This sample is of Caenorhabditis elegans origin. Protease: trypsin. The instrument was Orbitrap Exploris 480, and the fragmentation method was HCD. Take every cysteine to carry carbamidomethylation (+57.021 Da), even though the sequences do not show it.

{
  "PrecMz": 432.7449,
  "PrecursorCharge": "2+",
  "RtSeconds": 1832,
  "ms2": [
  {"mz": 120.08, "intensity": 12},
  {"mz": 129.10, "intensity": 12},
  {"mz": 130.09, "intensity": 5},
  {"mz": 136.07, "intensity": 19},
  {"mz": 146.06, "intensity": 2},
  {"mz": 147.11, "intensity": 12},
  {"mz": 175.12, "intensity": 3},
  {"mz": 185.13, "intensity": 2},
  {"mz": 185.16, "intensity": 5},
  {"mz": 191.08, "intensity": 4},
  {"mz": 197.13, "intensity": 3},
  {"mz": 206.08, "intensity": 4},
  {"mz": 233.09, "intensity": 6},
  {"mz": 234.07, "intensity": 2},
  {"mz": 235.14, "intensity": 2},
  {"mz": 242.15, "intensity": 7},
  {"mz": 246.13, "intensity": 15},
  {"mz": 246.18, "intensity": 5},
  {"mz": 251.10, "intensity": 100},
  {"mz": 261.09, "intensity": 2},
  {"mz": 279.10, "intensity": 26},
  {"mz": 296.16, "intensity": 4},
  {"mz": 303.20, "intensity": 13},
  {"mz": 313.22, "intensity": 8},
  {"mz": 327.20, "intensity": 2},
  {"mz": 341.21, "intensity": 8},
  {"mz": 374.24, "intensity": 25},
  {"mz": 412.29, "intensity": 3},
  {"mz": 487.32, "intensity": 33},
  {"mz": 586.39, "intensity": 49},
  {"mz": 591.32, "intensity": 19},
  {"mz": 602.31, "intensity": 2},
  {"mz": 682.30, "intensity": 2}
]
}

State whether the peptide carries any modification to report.
No, there is none to report.

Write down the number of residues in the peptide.
It contains 8 residues.

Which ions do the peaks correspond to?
[(147.11, "y1"), (246.18, "y2"), (303.20, "y3"), (374.24, "y4"), (487.32, "y5"), (586.39, "y6"), (279.10, "b2"), (129.10, "y1-18"), (130.09, "y1-17"), (261.09, "b2-18"), (251.10, "a2"), (185.13, "internal IA"), (242.15, "internal IAG"), (341.21, "internal VIAG"), (136.07, "immonium Y")]

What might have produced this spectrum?
1. DYVIAGVK (0.99)

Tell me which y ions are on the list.
y1, y2, y3, y4, y5 and y6.

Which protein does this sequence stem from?
CCR4-NOT transcription complex subunit let-711 (let-711, Q20937), residues 1184 to 1191.

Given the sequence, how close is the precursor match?
Calculation gives m/z 432.7449, hence an error of 0.0 ppm.